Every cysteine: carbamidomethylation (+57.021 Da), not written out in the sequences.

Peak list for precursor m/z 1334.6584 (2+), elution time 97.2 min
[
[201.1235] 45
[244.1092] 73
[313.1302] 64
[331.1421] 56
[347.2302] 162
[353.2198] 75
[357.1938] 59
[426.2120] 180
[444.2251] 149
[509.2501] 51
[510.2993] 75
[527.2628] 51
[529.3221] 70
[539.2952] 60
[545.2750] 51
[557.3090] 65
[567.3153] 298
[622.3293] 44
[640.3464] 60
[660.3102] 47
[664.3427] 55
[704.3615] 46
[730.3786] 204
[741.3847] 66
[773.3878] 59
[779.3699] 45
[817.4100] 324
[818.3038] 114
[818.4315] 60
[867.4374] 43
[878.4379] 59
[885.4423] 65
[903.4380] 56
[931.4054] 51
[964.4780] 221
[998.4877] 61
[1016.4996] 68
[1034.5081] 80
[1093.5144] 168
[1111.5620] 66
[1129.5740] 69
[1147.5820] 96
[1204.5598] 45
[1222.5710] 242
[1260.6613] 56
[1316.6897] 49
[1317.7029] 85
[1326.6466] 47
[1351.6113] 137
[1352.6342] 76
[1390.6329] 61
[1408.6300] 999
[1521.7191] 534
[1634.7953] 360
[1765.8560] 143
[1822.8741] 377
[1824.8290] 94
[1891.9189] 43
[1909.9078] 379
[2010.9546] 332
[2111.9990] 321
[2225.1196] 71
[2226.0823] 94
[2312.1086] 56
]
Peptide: IGWSLTTSGMLLGEEEFSYGYSLK (firm)
PTMs: none; Molecular formula: C122H182N26O39S; Precursor error: +9.2 ppm; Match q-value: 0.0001; Protein: Heterogeneous nuclear ribonucleoprotein U (HNRNPU, Q00839); Protein positions: 361-384; Observed mass: 2667.302 Da; Residues whose order the peaks leave open: I1-W3, S22-K24
Fragment matches:
- 347.23: y3
- 510.30: y4
- 567.32: y5
- 730.38: y6
- 817.41: y7
- 964.48: y8
- 1093.51: y9
- 1222.57: y10
- 1351.61: y11
- 1408.63: y12
- 1521.72: y13
- 1634.80: y14
- 1765.86: y15
- 1822.87: y16
- 1909.91: y17
- 2010.95: y18
- 2112.00: y19
- 2312.11: y21
- 357.19: b3
- 444.23: b4
- 557.31: b5
- 1034.51: b10
- 1147.58: b11
- 1260.66: b12
- 1317.70: b13
- 1204.56: y10-H2O
- 1390.63: y12-H2O
- 426.21: b4-H2O
- 539.30: b5-H2O
- 640.35: b6-H2O
- 741.38: b7-H2O
- 885.44: b9-H2O
- 1016.50: b10-H2O
- 1129.57: b11-H2O
- 201.12: int(SL)
- 244.11: int(GW)
- 313.13: int(GWS-H2O)
- 331.14: int(GWS)

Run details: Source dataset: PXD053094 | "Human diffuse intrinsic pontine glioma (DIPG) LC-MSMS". Species sampled: Homo sapiens. The sample: material: anti-Flag immunoprecipitate from whole-cell lysate; extract: Flag affinity pull-down, SDS-PAGE gel bands. The enzyme used for digestion was trypsin. Acquired on Q Exactive HF with HCD.